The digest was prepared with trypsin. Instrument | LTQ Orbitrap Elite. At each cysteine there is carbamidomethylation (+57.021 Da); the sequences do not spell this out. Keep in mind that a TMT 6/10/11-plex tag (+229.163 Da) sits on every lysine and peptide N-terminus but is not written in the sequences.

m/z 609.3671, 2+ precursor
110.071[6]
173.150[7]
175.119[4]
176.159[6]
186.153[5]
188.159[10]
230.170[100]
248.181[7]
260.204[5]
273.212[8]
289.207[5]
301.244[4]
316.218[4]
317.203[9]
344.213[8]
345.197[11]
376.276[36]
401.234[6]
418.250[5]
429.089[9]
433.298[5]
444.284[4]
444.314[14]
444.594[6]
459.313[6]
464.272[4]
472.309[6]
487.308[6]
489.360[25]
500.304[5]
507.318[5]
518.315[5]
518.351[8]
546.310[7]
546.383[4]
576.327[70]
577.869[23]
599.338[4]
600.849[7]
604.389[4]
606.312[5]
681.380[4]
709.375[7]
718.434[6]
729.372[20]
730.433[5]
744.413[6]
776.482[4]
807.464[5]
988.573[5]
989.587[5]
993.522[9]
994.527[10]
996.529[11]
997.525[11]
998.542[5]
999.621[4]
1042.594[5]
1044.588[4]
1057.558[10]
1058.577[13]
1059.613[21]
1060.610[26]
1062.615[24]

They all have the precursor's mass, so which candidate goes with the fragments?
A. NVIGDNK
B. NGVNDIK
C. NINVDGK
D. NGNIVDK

Final answer: B, NGVNDIK. b and y ions matched in the spectrum: 2 for A, 8 for B, 3 for C and 3 for D.

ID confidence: almost certain
Fragment matches:
230.170  cleaved tag
316.218  a1
344.213  b1
376.276  y1
401.234  b2
472.309  a3
489.360  y2
500.304  b3
600.849  prec-NH3++
604.389  y3
718.434  y4
729.372  b5